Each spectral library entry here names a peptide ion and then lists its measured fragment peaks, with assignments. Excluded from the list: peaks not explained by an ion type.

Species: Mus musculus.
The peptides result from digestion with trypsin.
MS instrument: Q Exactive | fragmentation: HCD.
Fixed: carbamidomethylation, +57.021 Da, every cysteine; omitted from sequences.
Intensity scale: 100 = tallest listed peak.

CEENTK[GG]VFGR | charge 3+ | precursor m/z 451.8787
102.055 6 E immonium
120.081 11 F immonium
133.043 14 a1
158.092 4 y1-NH3
175.119 21 y1
215.114 7 y2-NH3
216.098 3 internal NT
232.140 25 y2
239.642 2 y4++
262.085 14 a2
290.080 19 b2
360.711 4 y5++
362.180 5 y3-NH3
379.208 89 y3
411.234 7 y6++
419.123 14 b3
429.673 4 b6-H2O++
478.277 100 y4
533.165 8 b4
616.202 14 b5-H2O
634.212 15 b5
720.416 7 y5
Assignment confidence: 99%

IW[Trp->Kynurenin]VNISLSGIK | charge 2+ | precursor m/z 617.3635
86.097 100 L/I immonium
129.102 6 y1-H2O
130.086 3 y1-NH3
147.112 8 y1
200.140 2 internal NI-CO
214.118 5 internal VN
228.132 3 internal NI
304.165 44 b2
317.217 7 y3
403.232 3 b3
404.250 11 y4
517.333 5 y5
604.364 27 y6
608.355 2 prec-H2O++
717.454 13 y7
831.491 43 y8
930.560 65 y9
1120.639 12 y10
Assignment confidence: 90%

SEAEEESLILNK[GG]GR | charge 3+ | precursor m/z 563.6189
173.092 11 internal EA-CO
175.119 10 y1
189.087 57 a2
199.071 4 b2-H2O
199.180 16 internal LI-CO
201.087 21 internal EA
201.123 5 internal SL
217.082 50 b2
227.175 4 internal LI
231.098 3 internal EE-CO
232.140 13 y2
241.082 10 internal EE-H2O
259.092 15 internal EE
288.118 9 b3
330.129 10 internal EAE
351.204 3 y5++
388.134 3 internal EEE
474.278 14 y3
546.203 3 b5
571.296 16 y4-NH3
588.320 57 y4
684.378 4 y5-NH3
701.405 100 y5
744.263 3 b7-H2O
762.277 3 b7
814.488 47 y6
857.345 4 b8-H2O
927.571 10 y7
1014.610 14 y8
1143.645 3 y9
Assignment confidence: 99%

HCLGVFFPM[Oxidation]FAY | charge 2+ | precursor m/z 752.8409
110.071 24 H immonium
120.081 87 F immonium
136.075 17 Y immonium
182.080 16 y1
191.118 8 internal FA-CO
219.113 14 internal FA
245.095 83 internal PM[Oxidation]
298.097 15 b2
392.163 26 internal FPM[Oxidation]
431.209 8 b7++
463.199 25 internal PM[Oxidation]FA
479.735 7 b8++
567.270 24 b5
644.271 23 y5
714.339 43 b6
833.411 8 a7
861.406 100 b7
1105.484 25 b9
Assignment confidence: 99%

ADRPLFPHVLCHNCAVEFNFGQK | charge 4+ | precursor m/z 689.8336
262.118 9 internal FN
332.193 33 y3
343.168 13 b3
467.749 62 b8++
479.261 15 y4
517.287 11 b9++
517.785 13 b9++ isotope
519.928 54 b13+++
553.313 16 b5
573.276 85 b14+++
593.301 19 y5
596.950 59 b15+++
629.974 13 b16+++
653.839 13 b11++
672.379 15 a6
700.378 99 b6
722.371 33 b12++
740.372 76 y6
779.389 36 b13++
869.414 100 y7
911.931 35 y15++
968.490 69 y8
1039.519 33 y9
Assignment confidence: 99%